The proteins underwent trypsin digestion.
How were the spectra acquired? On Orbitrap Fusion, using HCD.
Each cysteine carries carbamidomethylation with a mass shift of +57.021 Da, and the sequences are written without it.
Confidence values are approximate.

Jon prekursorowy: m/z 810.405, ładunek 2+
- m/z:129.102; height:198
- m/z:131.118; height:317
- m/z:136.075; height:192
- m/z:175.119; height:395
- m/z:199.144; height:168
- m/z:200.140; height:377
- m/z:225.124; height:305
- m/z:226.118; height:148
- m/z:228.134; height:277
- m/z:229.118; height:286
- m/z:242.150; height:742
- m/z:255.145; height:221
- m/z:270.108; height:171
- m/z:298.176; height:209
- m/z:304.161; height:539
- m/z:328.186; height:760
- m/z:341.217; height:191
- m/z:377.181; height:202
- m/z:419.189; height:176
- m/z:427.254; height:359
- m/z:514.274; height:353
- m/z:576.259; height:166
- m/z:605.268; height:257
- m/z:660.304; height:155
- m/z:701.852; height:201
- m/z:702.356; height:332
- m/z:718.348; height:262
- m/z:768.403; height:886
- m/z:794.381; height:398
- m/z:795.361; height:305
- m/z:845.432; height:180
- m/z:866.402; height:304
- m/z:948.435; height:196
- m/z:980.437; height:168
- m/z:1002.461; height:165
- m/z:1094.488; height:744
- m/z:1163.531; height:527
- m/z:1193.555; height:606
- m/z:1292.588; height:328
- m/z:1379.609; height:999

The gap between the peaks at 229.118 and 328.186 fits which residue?
Subtraction gives 99.068, which matches the residue mass of valine (V) (99.068).

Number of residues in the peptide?
14 residues in total.

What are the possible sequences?
IDVVVNNAAEQYER
Est. probability: 0.99
Close rivals: none

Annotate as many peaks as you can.
136.075: immonium Y; 175.119: y1; 229.118: b2; 304.161: y2; 328.186: b3; 427.254: b4; 795.361: y6; 866.402: y7; 980.437: y8; 1094.488: y9; 1193.555: y10